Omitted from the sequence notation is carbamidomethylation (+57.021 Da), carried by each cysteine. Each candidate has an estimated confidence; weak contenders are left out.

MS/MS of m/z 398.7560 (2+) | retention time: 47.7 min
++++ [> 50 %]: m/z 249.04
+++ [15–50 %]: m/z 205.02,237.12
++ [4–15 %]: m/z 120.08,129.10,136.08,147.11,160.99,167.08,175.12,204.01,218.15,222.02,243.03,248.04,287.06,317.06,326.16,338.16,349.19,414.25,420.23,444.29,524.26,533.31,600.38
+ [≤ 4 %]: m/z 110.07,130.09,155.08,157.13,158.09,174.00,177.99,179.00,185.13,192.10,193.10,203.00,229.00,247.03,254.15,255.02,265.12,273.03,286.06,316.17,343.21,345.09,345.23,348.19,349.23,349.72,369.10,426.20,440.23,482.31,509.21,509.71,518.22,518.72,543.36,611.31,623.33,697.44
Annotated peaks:
y1-NH3+: 158.09
y1+: 175.12
b3+: 254.15
y3+: 345.23
y7++: 349.23
y4+: 444.29
y5+: 543.36
y6+: 600.38
y7+: 697.44
ID: VPGVVAVR (prob. 0.90)
Modifications: none | Calculated mass: 795.4967 Da | Error: +1.0 ppm | Cleavages seen: 6 of 7 | Protein match: Probable O-methyltransferase Omt (omt, O06551) | Location: 232-239 | Species: Mycobacterium tuberculosis | Order taken from the database: A6-V7

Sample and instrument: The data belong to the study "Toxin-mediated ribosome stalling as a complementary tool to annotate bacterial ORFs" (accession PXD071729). The sample under study is from Mycobacterium tuberculosis H37Rv. The proteins underwent trypsin digestion. Which instrument? Orbitrap Eclipse.